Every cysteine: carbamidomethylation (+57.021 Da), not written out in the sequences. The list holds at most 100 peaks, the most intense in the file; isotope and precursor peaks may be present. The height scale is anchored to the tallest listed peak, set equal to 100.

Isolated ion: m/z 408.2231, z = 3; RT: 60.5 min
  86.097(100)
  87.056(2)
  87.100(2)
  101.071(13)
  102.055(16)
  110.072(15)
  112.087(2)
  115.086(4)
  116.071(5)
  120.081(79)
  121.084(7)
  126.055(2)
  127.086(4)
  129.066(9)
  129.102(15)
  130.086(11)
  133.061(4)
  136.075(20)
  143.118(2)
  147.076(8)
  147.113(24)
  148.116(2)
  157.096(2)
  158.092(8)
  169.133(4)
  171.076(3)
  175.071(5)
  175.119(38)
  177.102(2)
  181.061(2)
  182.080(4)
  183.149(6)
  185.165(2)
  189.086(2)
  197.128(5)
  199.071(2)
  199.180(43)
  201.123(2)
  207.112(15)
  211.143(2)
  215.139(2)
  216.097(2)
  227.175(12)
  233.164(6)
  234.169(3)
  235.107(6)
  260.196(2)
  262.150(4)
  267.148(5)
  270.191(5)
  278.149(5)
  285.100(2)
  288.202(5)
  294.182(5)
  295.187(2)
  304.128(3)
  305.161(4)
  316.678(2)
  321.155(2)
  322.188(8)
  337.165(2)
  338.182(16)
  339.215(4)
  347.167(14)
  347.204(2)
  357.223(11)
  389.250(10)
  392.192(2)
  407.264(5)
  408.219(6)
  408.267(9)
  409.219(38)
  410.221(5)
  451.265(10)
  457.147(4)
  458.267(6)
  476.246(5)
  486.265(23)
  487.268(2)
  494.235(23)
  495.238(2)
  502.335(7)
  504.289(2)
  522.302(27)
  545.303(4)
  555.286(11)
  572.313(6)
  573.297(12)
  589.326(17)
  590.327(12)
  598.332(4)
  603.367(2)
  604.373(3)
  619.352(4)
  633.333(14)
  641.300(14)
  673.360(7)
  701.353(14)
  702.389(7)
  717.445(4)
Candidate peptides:
* RLSESQLSFR (prob. 99%)
Elemental formula: C52H87N17O17
Explained intensity: 49%
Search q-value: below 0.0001
Observed mass: 1221.647 Da
Order not shown by the fragments: R1-L2, L7-S8
Identified fragments:
175.119	y1
322.188	y2
522.302	y4
270.191	b2
357.223	b3
486.265	b4
573.297	b5
701.353	b6
158.092	y1-17
305.161	y2-17
392.192	y3-17
504.289	y4-18
633.333	y5-17
316.678	y5-18^2
127.086	b2-17^2
339.215	b3-18
555.286	b5-18
278.149	b5-18^2
458.267	a4
545.303	a5
673.360	a6
408.219	p^3
201.123	internal LS
207.112	internal SF-28
216.097	internal SQ
235.107	internal SF
476.246	internal QLSF
86.097	imm(L/I)
101.071	imm(Q)
102.055	imm(E)
112.087	imm(R-17)
120.081	imm(F)
87.100	imm(L/I) M+1
121.084	imm(F) M+1
487.268	b4 M+1

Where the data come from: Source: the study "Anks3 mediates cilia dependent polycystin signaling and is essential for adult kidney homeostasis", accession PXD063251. The sample was taken from Mus musculus. Sample details: strain: Pkd1 flox/flox; Pax8rtTA; TetOCre; material: primary kidney cell culture; extract: anti-Anks3 immunoprecipitate, 75 kDa gel band. Protein digestion was performed with trypsin. Tandem mass spectra were obtained on Q Exactive Plus.